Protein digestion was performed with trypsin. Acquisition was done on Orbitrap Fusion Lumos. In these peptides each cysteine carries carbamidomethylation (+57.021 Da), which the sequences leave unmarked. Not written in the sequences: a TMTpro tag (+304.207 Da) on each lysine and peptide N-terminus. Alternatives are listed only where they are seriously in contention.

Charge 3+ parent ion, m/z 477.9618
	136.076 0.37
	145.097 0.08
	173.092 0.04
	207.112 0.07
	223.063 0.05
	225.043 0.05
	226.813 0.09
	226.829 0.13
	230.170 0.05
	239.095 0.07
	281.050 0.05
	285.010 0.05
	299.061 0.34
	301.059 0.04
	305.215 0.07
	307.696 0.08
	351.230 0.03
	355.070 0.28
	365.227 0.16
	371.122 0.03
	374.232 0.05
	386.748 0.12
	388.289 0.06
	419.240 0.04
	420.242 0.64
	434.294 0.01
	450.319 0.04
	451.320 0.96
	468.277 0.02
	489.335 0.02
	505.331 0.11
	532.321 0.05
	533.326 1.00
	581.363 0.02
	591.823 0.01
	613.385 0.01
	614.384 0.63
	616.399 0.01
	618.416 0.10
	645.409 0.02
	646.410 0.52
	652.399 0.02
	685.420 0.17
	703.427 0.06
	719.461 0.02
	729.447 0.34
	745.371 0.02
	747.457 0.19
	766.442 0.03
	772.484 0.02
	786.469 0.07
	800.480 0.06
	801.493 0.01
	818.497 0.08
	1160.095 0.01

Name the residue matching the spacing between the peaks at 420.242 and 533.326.
They sit 113.084 apart, and that matches leucine or isoleucine (L/I) (residue mass 113.084).

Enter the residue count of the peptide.
It has 7 residues.

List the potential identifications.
{"DLLTAYK": "almost certain, 99%"}

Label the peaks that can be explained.
imm(Y) (136.076), int TA-CO (145.097), int TA (173.092), whole tag (305.215), y2++ (307.696), b1 (420.242), y1-NH3 (434.294), y1 (451.320), a2 (505.331), b2 (533.326), y2 (614.384), a3 (618.416), b3 (646.410), y3 (685.420), a4 (719.461), b4-H2O (729.447), b4 (747.457), y4 (786.469), b5-H2O (800.480), b5 (818.497)

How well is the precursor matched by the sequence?
The mass error is +0.4 ppm, as the calculated m/z is 477.9616.